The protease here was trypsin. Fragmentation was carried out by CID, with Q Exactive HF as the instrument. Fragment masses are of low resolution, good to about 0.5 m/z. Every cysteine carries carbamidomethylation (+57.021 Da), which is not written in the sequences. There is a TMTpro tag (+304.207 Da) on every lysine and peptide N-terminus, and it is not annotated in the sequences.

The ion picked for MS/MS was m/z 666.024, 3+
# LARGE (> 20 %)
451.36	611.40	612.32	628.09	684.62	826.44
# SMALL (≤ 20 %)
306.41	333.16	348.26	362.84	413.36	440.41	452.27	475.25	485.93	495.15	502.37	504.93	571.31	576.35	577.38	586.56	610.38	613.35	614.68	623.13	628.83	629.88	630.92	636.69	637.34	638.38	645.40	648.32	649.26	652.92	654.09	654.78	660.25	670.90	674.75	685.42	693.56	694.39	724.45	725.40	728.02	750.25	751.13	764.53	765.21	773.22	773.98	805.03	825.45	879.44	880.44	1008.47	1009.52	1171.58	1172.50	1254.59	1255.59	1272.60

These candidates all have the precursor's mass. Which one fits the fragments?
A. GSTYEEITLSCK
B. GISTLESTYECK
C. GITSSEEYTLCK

Answer: C (GITSSEEYTLCK). Matching b and y ions: 5 for A, 7 for B and 15 for C.

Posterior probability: 99%
Peak annotations:
451.36	y1+ +K
611.40	y2+ +C
306.41	y2++
724.45	y3+ +L
362.84	y3++
825.45	y4+ +T
413.36	y4++
475.25	b2+ +GI
576.35	b3+ +T
879.44	b6+ +SSE
1008.47	b7+ +E
504.93	b7++
1171.58	b8+ +Y
586.56	b8++
636.69	b9++ +T
693.56	b10++ +L
645.40	b4-H2O+
1254.59	b9-H2O+
628.09	b9-H2O++
684.62	b10-H2O++
764.53	b11-H2O++
660.25	precursor-H2O+++
452.27	y1+ 13C
612.32	y2+ 13C
725.40	y3+ 13C
880.44	b6+ 13C
1009.52	b7+ 13C
1172.50	b8+ 13C